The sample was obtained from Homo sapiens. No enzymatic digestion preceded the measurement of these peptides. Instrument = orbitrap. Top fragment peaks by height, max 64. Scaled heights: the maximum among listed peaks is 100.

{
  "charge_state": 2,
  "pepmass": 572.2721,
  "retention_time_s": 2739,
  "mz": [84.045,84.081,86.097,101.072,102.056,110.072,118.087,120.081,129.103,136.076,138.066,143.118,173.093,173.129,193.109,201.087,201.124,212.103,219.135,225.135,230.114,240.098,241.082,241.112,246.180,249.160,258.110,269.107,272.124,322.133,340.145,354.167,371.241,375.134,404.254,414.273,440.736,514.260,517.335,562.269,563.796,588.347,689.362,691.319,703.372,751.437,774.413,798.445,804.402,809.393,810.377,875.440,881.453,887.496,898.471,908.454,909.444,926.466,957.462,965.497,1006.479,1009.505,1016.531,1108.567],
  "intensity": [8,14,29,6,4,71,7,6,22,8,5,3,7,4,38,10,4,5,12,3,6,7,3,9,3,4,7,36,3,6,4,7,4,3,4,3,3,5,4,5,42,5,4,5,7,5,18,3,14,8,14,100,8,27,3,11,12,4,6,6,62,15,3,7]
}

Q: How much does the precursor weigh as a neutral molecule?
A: With 1.00728 as the proton mass, (m/z − 1.00728) × 2 = 1142.530 Da.

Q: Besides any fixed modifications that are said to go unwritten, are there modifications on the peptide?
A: Negative.

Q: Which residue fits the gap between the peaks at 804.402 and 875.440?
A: A gap of 71.038 fits alanine (A), residue mass 71.037.

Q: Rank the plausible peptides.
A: HMALERNSW (high, 99%)

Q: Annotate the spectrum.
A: 84.045 is imm E-H2O | 86.097 is imm L/I | 102.056 is imm E | 110.072 is imm H | 241.112 is a2 | 269.107 is b2 | 322.133 is b3-H2O | 340.145 is b3 | 562.269 is y4 | 691.319 is y5 | 804.402 is y6 | 875.440 is y7 | 1006.479 is y8

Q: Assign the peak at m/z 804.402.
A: You are looking at y6 at m/z 804.402, which corresponds to the last 6 residues (LERNSW), charge 1+.

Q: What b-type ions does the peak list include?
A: b2 and b3.

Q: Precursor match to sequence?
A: The theoretical value, m/z 572.2718, yields a relative error of +0.5 ppm.